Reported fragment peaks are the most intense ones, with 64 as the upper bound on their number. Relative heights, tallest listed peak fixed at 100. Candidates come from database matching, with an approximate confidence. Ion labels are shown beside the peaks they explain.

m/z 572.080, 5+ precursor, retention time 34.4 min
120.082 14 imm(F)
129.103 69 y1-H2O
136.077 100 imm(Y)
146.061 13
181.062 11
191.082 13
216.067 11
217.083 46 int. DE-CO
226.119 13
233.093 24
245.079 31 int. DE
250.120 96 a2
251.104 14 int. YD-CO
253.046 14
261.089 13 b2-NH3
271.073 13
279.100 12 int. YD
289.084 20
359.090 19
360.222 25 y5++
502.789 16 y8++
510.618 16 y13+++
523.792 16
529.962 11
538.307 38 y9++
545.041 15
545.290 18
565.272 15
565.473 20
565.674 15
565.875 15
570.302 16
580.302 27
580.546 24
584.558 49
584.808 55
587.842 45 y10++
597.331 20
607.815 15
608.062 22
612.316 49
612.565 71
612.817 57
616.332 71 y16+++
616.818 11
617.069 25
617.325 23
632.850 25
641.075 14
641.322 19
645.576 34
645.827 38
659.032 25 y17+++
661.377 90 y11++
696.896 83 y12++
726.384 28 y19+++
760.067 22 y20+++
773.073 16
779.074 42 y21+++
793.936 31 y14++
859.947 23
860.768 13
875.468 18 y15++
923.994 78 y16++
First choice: NYDEGTSDKPYGHAFVAGIDRYPRK
Chance of being right: 0.99
Molecular formula: C127H186N36O40
Theoretical neutral mass: 2855.3627 Da
Intensity explained: 53%
Bonds covered: 14 of 24
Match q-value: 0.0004
From protein: 60S ribosomal protein L27 (LOC113502118, A0A7E5WF28)
Location: 28-52
Species: Trichoplusia ni
Observed mass: 2855.364 Da

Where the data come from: Origin (species): Trichoplusia ni. Sample conditions: strain: High Five cells; material: purified recombinant human UBR4/KCMF1/CALM1 complex with copurified insect proteins; extract: HisTrap affinity and size-exclusion purification. Proteins were cut into peptides with trypsin. The fragmentation method was HCD, and the measurements were made on Orbitrap Exploris 480.